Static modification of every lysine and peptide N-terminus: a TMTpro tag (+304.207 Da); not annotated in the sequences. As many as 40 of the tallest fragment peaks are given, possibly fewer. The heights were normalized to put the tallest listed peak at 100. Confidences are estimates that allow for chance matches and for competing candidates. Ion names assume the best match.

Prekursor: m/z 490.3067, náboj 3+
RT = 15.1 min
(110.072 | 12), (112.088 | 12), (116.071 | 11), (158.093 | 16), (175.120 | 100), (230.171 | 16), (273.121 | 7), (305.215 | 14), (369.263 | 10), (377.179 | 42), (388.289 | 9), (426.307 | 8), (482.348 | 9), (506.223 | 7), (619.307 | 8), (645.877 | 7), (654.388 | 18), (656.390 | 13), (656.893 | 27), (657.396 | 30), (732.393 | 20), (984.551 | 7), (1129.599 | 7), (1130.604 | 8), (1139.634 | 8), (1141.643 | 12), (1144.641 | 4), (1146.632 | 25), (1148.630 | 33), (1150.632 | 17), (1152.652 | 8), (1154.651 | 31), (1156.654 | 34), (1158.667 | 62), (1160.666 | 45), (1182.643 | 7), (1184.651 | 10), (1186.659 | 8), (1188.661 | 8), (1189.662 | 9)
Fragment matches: 175.12 (y1), 377.18 (y3), 506.22 (y4), 619.31 (y5), 732.39 (y6), 369.26 (b1^2+), 482.35 (b3^2+), 158.09 (y1-NH3), 273.12 (y2-NH3), 112.09 (imm(R-NH3)), 305.22 (tag ion)
Likeliest peptide: KILESDR
Est. probability: 0.99
Elemental formula: C52[13C]14H115N13[15N]4O19 | Theoretical neutral mass: 1467.8906 Da | Mass error: +5.2 ppm | Bonds covered: 5 of 6 | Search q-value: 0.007 | Source protein: Carbamoyl-phosphate synthase [ammonia], mitochondrial (Cps1, Q8C196) | Organism: Mus musculus

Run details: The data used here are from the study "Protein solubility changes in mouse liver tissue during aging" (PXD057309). The sample derives from Mus musculus. Sample conditions: run type: fraction series; material: liver; fraction: 48. Digested with trypsin. Peptides were fragmented with HCD and the spectra were recorded on Orbitrap Exploris 480.